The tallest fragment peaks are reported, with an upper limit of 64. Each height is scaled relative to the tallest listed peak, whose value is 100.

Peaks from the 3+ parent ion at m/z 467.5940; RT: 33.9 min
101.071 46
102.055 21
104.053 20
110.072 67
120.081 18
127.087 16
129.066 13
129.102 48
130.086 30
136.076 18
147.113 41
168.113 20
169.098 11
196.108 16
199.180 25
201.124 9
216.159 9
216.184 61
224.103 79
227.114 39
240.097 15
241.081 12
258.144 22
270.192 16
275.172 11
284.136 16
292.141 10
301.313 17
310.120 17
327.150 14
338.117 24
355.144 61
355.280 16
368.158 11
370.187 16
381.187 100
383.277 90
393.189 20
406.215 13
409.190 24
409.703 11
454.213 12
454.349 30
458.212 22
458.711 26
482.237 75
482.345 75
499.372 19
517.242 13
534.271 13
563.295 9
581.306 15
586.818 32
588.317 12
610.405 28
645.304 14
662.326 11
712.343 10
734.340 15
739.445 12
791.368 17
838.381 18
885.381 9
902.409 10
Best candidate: RLLVQEQQMQK
Confidence: confident, 99%
PTMs: none
Chemical formula: C59H105N19O18S
Mass error: -0.3 ppm
Share of listed intensity explained: 37%
Source protein: RAS protein activator like 2 (Rasal2, E9PW37)
Protein's organism: Mus musculus
Matched peaks:
101.071 46 Imm-Q
102.055 21 Imm-E
104.053 20 Imm-M
110.072 67 unassigned
120.081 18 unassigned
127.087 16 b2-NH3^2
129.066 13 unassigned
129.102 48 y1-H2O
130.086 30 y1-NH3
136.076 18 unassigned
147.113 41 y1
168.113 20 unassigned
169.098 11 unassigned
196.108 16 unassigned
199.180 25 unassigned
201.124 9 unassigned
216.159 9 unassigned
216.184 61 unassigned
224.103 79 unassigned
227.114 39 unassigned
240.097 15 unassigned
241.081 12 unassigned
258.144 22 y2-NH3
270.192 16 b2
275.172 11 y2
284.136 16 unassigned
292.141 10 unassigned
301.313 17 unassigned
310.120 17 unassigned
327.150 14 unassigned
338.117 24 unassigned
355.144 61 unassigned
355.280 16 a3
368.158 11 unassigned
370.187 16 unassigned
381.187 100 unassigned
383.277 90 b3
393.189 20 unassigned
406.215 13 y3
409.190 24 unassigned
409.703 11 unassigned
454.213 12 unassigned
454.349 30 a4
458.212 22 unassigned
458.711 26 unassigned
482.237 75 unassigned
482.345 75 b4
499.372 19 unassigned
517.242 13 y4-NH3
534.271 13 y4
563.295 9 unassigned
581.306 15 unassigned
586.818 32 unassigned
588.317 12 unassigned
610.405 28 b5
645.304 14 y5-NH3
662.326 11 y5
712.343 10 unassigned
734.340 15 unassigned
739.445 12 b6
791.368 17 y6
838.381 18 unassigned
885.381 9 unassigned
902.409 10 y7-NH3

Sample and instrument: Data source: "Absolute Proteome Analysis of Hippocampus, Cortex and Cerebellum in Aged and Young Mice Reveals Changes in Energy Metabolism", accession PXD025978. Taxonomy: Mus musculus. Proteins were subjected to digestion with trypsin. The measurements used Q Exactive HF as the mass spectrometer and HCD for fragmentation.